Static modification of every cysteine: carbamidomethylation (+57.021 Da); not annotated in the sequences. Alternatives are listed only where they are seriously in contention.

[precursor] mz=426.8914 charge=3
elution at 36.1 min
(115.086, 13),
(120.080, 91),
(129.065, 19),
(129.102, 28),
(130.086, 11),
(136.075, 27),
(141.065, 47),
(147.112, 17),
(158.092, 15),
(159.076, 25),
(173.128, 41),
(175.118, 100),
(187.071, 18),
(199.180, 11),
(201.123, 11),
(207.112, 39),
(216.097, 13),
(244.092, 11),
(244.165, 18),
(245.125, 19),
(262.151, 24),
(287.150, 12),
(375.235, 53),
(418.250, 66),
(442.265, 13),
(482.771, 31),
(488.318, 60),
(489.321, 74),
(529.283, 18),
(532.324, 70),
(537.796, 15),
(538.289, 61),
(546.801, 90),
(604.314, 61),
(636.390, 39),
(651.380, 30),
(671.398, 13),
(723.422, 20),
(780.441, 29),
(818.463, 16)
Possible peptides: {"ADQEFRPFIR": "99%"}
Mods: none; Bond coverage: 6 of 9; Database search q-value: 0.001; Measured neutral mass: 1277.652 Da
Annotation:
- y1, 175.118
- Imm-F, 120.080
- y8++, 546.801
- y4, 532.324
- y6++, 418.250
- y8-NH3++, 538.289
- y9++, 604.314
- y7++, 482.771
- a2, 159.076
- b2, 187.071
- y6-NH3, 818.463
- y1-NH3, 158.092
- y8-H2O++, 537.796
- y5-NH3, 671.398
- int(DQ-CO), 216.097
- int(DQ), 244.092

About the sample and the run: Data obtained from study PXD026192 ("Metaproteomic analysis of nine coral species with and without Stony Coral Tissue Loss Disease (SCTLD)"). Sample details: organism: Dichocoenia stokesii; material: coral nubbin (tissue with skeleton). Enzyme used for proteolysis: trypsin. The instrument was Orbitrap Fusion Lumos.